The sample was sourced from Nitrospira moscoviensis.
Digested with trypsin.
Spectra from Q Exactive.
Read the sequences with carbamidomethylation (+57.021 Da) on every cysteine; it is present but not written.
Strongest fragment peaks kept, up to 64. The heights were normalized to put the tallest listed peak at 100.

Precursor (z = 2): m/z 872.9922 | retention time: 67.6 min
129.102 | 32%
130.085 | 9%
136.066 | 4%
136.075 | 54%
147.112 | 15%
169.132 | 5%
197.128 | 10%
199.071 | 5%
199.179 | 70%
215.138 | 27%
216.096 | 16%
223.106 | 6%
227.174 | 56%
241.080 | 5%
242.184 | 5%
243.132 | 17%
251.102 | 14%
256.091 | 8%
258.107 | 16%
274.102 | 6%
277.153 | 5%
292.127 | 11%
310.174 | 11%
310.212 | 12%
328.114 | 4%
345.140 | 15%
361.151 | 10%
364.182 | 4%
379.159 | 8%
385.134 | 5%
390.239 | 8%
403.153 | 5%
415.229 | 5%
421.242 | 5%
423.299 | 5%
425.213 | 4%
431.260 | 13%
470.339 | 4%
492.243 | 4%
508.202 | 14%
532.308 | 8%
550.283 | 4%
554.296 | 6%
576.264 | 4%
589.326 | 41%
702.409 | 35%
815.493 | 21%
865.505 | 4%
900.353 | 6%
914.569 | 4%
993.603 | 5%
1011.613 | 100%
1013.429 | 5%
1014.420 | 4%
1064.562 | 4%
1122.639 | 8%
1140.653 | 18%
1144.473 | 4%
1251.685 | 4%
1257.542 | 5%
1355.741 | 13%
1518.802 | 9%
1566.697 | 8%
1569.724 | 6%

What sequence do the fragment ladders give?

From precursor m/z 872.9922 and charge 2+, the neutral mass comes to 1743.970 Da.

y ladder, starting at 19.018 for water plus a proton, read from the C-terminus:
y1 147.112: +128.094 = K
y? 431.260: +284.148 = possibly Q + R (order not shown)
y? 532.308: +101.048 = T
y? 589.326: +57.018 = G
y? 702.409: +113.083 = L/I
y? 815.493: +113.084 = L/I
y? 914.569: +99.076 = V
y? 1011.613: +97.044 = P
y? 1140.653: +129.040 = E
y? 1355.741: +215.088 = possibly N + T, or Q + S (order not shown)
y? 1518.802: +163.061 = Y
End of the y ladder to MH+: 226.18 = tentatively L/I + L/I

The b-ion series, read from the N-terminus, with a start of 1.007 (one proton):
b2 227.174: +226.167 = tentatively L/I + L/I
b3 390.239: +163.065 = Y

From these steps alone: <gap 226.167>Y<gap 215.088>EPVLLGT<gap 284.148>K. Any L could be I.

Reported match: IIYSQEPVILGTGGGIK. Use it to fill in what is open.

- II: calculated 226.168, observed 226.167
- SQ: calculated 215.091, observed 215.088
- GGGI: calculated 284.148, observed 284.148
Peptide mass: 1743.977 Da (calculated).

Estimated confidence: 99%
Peak assignments: 1011.61: y11, 199.18: a2, 227.17: b2, 136.08: imm Y, 589.33: y7, 702.41: y8, 129.10: y1-H2O, 815.49: y9, 1140.65: y12, 216.10: int. SQ, 258.11: int. QE, 345.14: int. SQE, 147.11: y1, 508.20: int. YSQE, 251.10: int. YS, 1355.74: y14, 431.26: y5, 310.21: int. PVI, 361.15: int. YSQ-H2O, 197.13: int. PV, 1518.80: y15, 130.09: y1-NH3, 379.16: int. YSQ, 532.31: y6, 1122.64: y12-H2O, 390.24: b3, 223.11: int. YS-CO, 242.18: y2-H2O, 169.13: int. PV-CO, 277.15: int. IY, 993.60: y11-H2O, 492.24: int. IYSQ, 1251.69: y13-NH3, 914.57: y10, 364.18: int. IYS